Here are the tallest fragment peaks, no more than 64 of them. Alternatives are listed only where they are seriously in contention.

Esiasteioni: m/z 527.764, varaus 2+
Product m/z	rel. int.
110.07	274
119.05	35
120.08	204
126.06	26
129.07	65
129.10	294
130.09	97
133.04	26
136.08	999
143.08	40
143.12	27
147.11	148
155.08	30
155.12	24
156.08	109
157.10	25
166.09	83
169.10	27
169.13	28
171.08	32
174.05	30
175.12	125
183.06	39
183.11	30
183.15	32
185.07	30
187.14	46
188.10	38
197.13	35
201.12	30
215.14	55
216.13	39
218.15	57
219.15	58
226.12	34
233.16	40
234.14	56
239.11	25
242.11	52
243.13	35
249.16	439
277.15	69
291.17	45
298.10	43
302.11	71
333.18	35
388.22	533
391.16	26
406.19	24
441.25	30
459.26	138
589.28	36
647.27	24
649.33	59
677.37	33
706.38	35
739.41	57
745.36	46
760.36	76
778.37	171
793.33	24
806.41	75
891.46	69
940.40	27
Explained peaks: 147.11 is y(1) +K; 234.14 is y(2) +S; 291.17 is y(3) +G; 388.22 is y(4) +P; 459.26 is y(5) +A; 649.33 is y(6) +W[Trp->Kynurenin]; 778.37 is y(7) +E; 891.46 is y(8) +L; 277.15 is b(2) +YL; 406.19 is b(3) +E; 129.10 is y(1)-H2O; 130.09 is y(1)-NH3; 216.13 is y(2)-H2O; 441.25 is y(5)-H2O; 760.36 is y(7)-H2O; 249.16 is a(2); 155.08 is int PG; 169.10 is int AP; 215.14 is int LE-CO; 226.12 is int APG; 242.11 is int PGS; 243.13 is int LE; 391.16 is int EW[Trp->Kynurenin]A; 136.08 is imm(Y)
Proposed peptides:
1. YLEW[Trp->Kynurenin]APGSK 0.90
PTMs: oxidation to kynurenine on W4 | Theoretical neutral mass: 1053.5131 Da | Explained intensity: 63% | Backbone bonds with an ion: 8 of 8 | Precursor neutral mass: 1053.513 Da | Residues whose order the peaks leave open: none

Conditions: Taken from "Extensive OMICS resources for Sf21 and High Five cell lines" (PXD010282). The study covers Spodoptera frugiperda and Trichoplusia ni. Peptides were generated by digestion with trypsin. Multiply charged fragments may be listed at their singly charged m/z, since the data were charge-deconvoluted.